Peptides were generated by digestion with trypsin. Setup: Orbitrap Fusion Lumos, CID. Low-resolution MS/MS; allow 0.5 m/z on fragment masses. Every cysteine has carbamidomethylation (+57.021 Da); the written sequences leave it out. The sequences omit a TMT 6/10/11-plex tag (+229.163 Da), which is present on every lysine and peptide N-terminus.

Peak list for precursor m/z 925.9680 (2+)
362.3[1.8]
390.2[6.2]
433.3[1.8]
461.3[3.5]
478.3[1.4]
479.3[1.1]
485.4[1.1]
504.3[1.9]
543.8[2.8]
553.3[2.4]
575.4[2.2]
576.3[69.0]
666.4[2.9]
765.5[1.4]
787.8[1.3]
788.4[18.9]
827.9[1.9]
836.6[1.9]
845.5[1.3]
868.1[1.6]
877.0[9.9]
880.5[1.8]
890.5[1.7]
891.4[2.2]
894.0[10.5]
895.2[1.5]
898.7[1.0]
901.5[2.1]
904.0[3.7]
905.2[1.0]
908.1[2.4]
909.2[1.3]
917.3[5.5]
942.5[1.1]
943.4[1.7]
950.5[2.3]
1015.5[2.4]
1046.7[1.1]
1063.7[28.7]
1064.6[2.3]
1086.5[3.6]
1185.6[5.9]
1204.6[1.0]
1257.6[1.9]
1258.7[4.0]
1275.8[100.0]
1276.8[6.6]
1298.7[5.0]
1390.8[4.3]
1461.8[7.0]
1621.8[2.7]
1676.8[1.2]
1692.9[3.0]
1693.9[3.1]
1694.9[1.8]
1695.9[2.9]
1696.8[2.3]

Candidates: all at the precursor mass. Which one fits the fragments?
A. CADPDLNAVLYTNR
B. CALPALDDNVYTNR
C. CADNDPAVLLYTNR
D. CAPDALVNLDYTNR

A = CADPDLNAVLYTNR.

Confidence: 99%
Annotated peaks:
362.3	a1
433.3	a2
461.3	b2
553.3	y4
576.3	b3
666.4	y5
765.5	y6
788.4	b5
901.5	b6
950.5	y8
1015.5	b7
1063.7	y9
1064.6	y9 M+1
1086.5	b8
1185.6	b9
1258.7	y11-NH3
1275.8	y11
1276.8	y11 M+1
1298.7	b10
1390.8	y12
1676.8	b13